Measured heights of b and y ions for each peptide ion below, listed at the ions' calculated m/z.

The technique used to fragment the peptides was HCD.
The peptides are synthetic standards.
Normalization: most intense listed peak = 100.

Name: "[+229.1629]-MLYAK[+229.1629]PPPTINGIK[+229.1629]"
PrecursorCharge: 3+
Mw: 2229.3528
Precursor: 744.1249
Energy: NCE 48
mz: [361.211, 376.276, 474.295, 489.360, 533.330, 534.834, 546.381, 581.857, 637.358, 660.424, 708.395, 773.508, 874.556, 971.609, 1068.661, 1165.714]
intensity: [100.0, 66.0, 82.0, 9.0, 40.0, 7.0, 33.0, 4.0, 63.0, 24.0, 35.0, 9.0, 6.0, 11.0, 9.0, 5.0]
ann: ["b1", "y1", "b2", "y2", "b5 2+", "y8 2+", "y3", "b6 2+", "b3", "y4", "b4", "y5", "y6", "y7", "y8", "y9"]

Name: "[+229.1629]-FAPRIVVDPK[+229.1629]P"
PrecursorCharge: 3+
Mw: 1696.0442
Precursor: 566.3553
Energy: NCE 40
mz: [116.071, 285.694, 351.218, 377.239, 407.760, 448.276, 457.295, 473.328, 506.829, 564.342, 570.381, 612.869, 660.914, 685.408, 701.430, 784.477, 883.545, 1127.677]
intensity: [6.0, 1.0, 17.0, 10.0, 3.0, 22.0, 6.0, 24.0, 5.0, 100.0, 76.0, 2.0, 1.0, 13.0, 1.0, 3.0, 2.0, 9.0]
ann: ["y1", "y3 2+", "b4 2+", "b1", "b5 2+", "b2", "b6 2+", "y2", "b7 2+", "b8 2+", "y3", "b9 2+", "y10 2+", "y4", "b4", "y5", "y6", "b8"]

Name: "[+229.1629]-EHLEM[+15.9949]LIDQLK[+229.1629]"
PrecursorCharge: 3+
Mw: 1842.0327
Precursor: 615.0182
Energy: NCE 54
mz: [248.639, 305.182, 359.213, 369.703, 376.276, 443.221, 489.360, 496.272, 609.356, 617.418, 732.445, 738.398]
intensity: [17.0, 10.0, 41.0, 23.0, 23.0, 5.0, 8.0, 100.0, 12.0, 3.0, 3.0, 11.0]
ann: ["b2 2+", "b3 2+", "b1", "b4 2+", "y1", "b5 2+", "y2", "b2", "b3", "y3", "y4", "b4"]

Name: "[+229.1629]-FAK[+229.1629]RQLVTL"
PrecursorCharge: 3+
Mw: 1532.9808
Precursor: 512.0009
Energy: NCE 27
mz: [132.102, 233.150, 481.321, 579.382, 601.892, 651.427, 701.950]
intensity: [53.6, 100.0, 35.7, 23.2, 16.1, 48.2, 37.5]
ann: ["y1", "y2", "b4 2+", "y8 2+", "b6 2+", "b7 2+", "b8 2+"]

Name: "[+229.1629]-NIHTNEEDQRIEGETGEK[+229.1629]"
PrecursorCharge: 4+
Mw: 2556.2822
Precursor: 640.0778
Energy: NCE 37
mz: [281.674, 297.682, 332.197, 344.213, 348.206, 376.276, 396.719, 405.227, 457.297, 469.748, 489.578, 505.318, 534.270, 562.340, 570.287, 583.622, 589.294, 591.783, 594.356, 624.343, 632.308, 655.318, 655.812, 663.387, 665.990, 688.373, 701.005, 733.863, 745.886, 790.405, 792.430, 809.447, 810.407, 849.452, 854.926, 874.929, 883.437, 931.950, 947.958, 978.494, 982.474, 998.482, 1026.993, 1091.578, 1182.559]
intensity: [1.0, 56.0, 5.0, 34.0, 32.0, 44.0, 12.0, 19.0, 100.0, 22.0, 4.0, 17.0, 10.0, 54.0, 6.0, 3.0, 2.0, 23.0, 32.0, 5.0, 11.0, 2.0, 3.0, 26.0, 4.0, 93.0, 2.0, 3.0, 21.0, 3.0, 2.0, 1.0, 27.0, 15.0, 3.0, 28.0, 3.0, 33.0, 9.0, 5.0, 24.0, 1.0, 2.0, 3.0, 3.0]
ann: ["y3 2+", "b3 2+", "y4 2+", "b1", "b4 2+", "y1", "y5 2+", "b5 2+", "b2", "b6 2+", "b10 3+", "y2", "b7 2+", "y3", "b12 3+", "y13 3+", "b13 3+", "b8 2+", "b3", "y9 2+", "b14 3+", "y15 3+", "b9 2+", "y4", "b15 3+", "y10 2+", "y16 3+", "b10 2+", "y11 2+", "b11 2+", "y5", "b5", "y12 2+", "y6", "b12 2+", "y13 2+", "b13 2+", "y14 2+", "b14 2+", "y7", "y15 2+", "b15 2+", "b16 2+", "y8", "b8"]

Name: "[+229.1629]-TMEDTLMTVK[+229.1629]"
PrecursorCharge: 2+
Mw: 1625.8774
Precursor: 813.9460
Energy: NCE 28
mz: [331.218, 376.276, 462.258, 475.344, 576.392, 591.301, 706.328, 707.432, 807.376, 820.516, 920.460, 921.564, 1036.591, 1051.500, 1152.548, 1165.634, 1251.616]
intensity: [42.0, 91.0, 16.0, 32.0, 36.0, 29.0, 100.0, 40.0, 21.0, 19.0, 34.0, 70.0, 21.0, 25.0, 22.0, 11.0, 20.0]
ann: ["b1", "y1", "b2", "y2", "y3", "b3", "b4", "y4", "b5", "y5", "b6", "y6", "y7", "b7", "b8", "y8", "b9"]

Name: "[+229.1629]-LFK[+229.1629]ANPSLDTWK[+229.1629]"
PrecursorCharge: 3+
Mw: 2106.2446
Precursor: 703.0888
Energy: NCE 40
mz: [343.254, 376.276, 424.294, 459.812, 490.323, 516.834, 562.355, 565.360, 608.876, 663.403, 665.418, 722.932, 773.456, 778.430, 809.472, 847.581, 883.006, 891.514, 918.618, 978.546, 1032.661, 1075.599, 1189.641, 1216.745, 1260.679, 1444.856]
intensity: [55.0, 89.0, 28.0, 22.0, 31.0, 100.0, 49.0, 9.0, 33.0, 86.0, 11.0, 36.0, 7.0, 44.0, 4.0, 22.0, 8.0, 23.0, 14.0, 23.0, 32.0, 49.0, 8.0, 4.0, 7.0, 3.0]
ann: ["b1", "y1", "b3 2+", "b4 2+", "b2", "b5 2+", "y2", "b6 2+", "b7 2+", "y3", "b8 2+", "b9 2+", "b10 2+", "y4", "y10 2+", "b3", "y11 2+", "y5", "b4", "y6", "b5", "y7", "y8", "b7", "y9", "b9"]

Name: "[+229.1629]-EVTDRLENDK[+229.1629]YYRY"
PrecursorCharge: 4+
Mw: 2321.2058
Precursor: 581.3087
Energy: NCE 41
mz: [182.081, 338.182, 359.213, 415.732, 458.281, 472.274, 501.246, 511.287, 536.795, 550.293, 553.642, 559.329, 568.801, 588.635, 593.817, 607.996, 622.318, 625.822, 651.330, 655.341, 662.351, 664.309, 674.356, 690.343, 714.385, 746.885]
intensity: [12.0, 18.0, 82.0, 39.0, 66.0, 3.0, 19.0, 63.0, 33.0, 37.0, 59.0, 34.0, 12.0, 3.0, 23.0, 33.0, 4.0, 33.0, 100.0, 14.0, 38.0, 15.0, 71.0, 31.0, 5.0, 26.0]
ann: ["y1", "y2", "b1", "b5 2+", "b2", "b6 2+", "y3", "y5 2+", "b7 2+", "y10 3+", "b10 3+", "b3", "y6 2+", "y11 3+", "b8 2+", "b11 3+", "y12 3+", "y7 2+", "b9 2+", "y13 3+", "b12 3+", "y4", "b4", "y8 2+", "b13 3+", "y9 2+"]

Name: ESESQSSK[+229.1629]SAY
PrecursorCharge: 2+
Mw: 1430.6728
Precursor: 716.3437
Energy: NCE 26
mz: [182.081, 217.082, 340.150, 346.124, 543.785, 546.772, 561.215, 590.288, 608.306, 625.807, 648.247, 697.408, 784.440, 871.472, 999.531, 1086.563, 1092.537, 1215.605]
intensity: [9.0, 11.0, 5.0, 10.0, 12.0, 9.0, 9.0, 13.0, 12.0, 16.0, 7.0, 20.0, 38.0, 100.0, 23.0, 36.0, 16.0, 5.0]
ann: ["y1", "b2", "y3", "b3", "y8 2+", "b8 2+", "b5", "b9 2+", "y9 2+", "b10 2+", "b6", "y4", "y5", "y6", "y7", "y8", "b8", "y9"]

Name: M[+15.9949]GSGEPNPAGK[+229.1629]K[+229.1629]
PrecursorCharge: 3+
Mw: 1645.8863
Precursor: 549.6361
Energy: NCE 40
mz: [205.064, 292.096, 349.118, 367.270, 376.276, 395.781, 431.300, 478.160, 479.826, 536.848, 585.374, 649.895, 678.406, 721.922, 733.534, 750.433, 790.555, 861.592, 958.645, 1072.688]
intensity: [26.0, 5.0, 1.0, 2.0, 10.0, 11.0, 7.0, 2.0, 100.0, 21.0, 64.0, 1.0, 5.0, 3.0, 1.0, 2.0, 7.0, 5.0, 15.0, 1.0]
ann: ["b2", "b3", "b4", "y2 2+", "y1", "y3 2+", "y4 2+", "b5", "y5 2+", "y6 2+", "y7 2+", "y8 2+", "y9 2+", "y10 2+", "y2", "y11 2+", "y3", "y4", "y5", "y6"]

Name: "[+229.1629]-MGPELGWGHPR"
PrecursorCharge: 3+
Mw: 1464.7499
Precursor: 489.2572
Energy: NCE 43
mz: [175.119, 205.119, 272.172, 361.211, 409.231, 418.232, 466.252, 515.285, 644.328, 646.326, 652.331, 709.353, 757.412, 814.433, 822.437, 951.480]
intensity: [28.0, 4.0, 50.0, 24.0, 8.0, 100.0, 40.0, 5.0, 45.0, 32.0, 10.0, 22.0, 4.0, 5.0, 4.0, 2.0]
ann: ["y1", "y3 2+", "y2", "b1", "y3", "b2", "y4", "b3", "b4", "b10 2+", "y5", "y6", "b5", "b6", "y7", "y8"]

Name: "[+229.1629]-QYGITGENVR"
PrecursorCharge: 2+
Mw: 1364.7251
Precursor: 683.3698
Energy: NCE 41
mz: [175.119, 274.187, 358.229, 388.230, 517.273, 521.292, 574.294, 578.314, 675.342, 691.398, 788.426, 792.445, 845.448, 849.467, 978.509, 1008.511, 1092.552]
intensity: [100.0, 14.0, 86.0, 35.0, 4.0, 27.0, 14.0, 75.0, 19.0, 44.0, 7.0, 20.0, 32.0, 23.0, 24.0, 47.0, 20.0]
ann: ["y1", "y2", "b1", "y3", "y4", "b2", "y5", "b3", "y6", "b4", "y7", "b5", "y8", "b6", "b7", "y9", "b8"]

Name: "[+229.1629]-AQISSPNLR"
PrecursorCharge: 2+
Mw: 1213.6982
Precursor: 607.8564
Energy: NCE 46
mz: [175.119, 288.203, 301.207, 429.266, 499.299, 542.350, 586.331, 629.382, 673.363, 716.414, 786.447, 914.505, 927.510]
intensity: [83.0, 14.0, 59.0, 100.0, 20.0, 30.0, 7.0, 29.0, 10.0, 20.0, 6.0, 4.0, 5.0]
ann: ["y1", "y2", "b1", "b2", "y4", "b3", "y5", "b4", "y6", "b5", "y7", "y8", "b7"]

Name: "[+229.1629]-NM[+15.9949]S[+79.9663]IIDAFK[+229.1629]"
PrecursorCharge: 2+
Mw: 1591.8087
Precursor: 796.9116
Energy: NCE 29
mz: [344.213, 376.276, 491.249, 523.344, 594.381, 709.408, 822.492, 884.415, 999.442, 1070.479, 1102.575, 1217.547]
intensity: [20.0, 38.0, 11.0, 13.0, 100.0, 28.0, 27.0, 7.0, 25.0, 5.0, 5.0, 6.0]
ann: ["b1", "y1", "b2", "y2", "y3", "y4", "y5", "b5", "b6", "b7", "y7", "b8"]